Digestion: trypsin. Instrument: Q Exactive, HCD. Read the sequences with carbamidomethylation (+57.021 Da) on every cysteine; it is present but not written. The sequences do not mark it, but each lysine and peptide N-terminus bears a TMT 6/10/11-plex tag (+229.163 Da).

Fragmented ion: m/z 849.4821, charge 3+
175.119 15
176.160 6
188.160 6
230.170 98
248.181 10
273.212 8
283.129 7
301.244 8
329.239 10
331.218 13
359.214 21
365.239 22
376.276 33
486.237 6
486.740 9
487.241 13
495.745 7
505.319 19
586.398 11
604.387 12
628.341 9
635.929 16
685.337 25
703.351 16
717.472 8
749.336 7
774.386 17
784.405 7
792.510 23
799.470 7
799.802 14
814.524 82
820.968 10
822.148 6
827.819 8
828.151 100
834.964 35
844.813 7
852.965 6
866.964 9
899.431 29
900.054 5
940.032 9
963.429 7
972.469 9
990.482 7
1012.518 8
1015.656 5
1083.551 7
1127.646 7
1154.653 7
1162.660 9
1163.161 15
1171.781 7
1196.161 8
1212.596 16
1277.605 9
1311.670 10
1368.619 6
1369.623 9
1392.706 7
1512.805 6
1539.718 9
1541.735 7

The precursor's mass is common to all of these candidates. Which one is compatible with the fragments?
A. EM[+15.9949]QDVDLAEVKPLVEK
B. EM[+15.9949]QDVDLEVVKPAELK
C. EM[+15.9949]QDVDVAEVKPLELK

It's A: EM[+15.9949]QDVDLAEVKPLVEK.

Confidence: 99%
Ion assignments: whole tag (230.170); a1 (331.218); b1 (359.214); y1 (376.276); y2 (505.319); y6^2+ (586.398); y3 (604.387); y7^2+ (635.929); b4-CH4SO (685.337); y4 (717.472); b4 (749.336); b5-CH4SO (784.405); y10^2+ (792.510); y5 (814.524); parent-CH4SO^3+ (828.151); b11^2+ (866.964); b6-CH4SO (899.431); b6 (963.429); b7-CH4SO (1012.518); b8-CH4SO (1083.551); y6 (1171.781); b9-CH4SO (1212.596); b10-CH4SO (1311.670)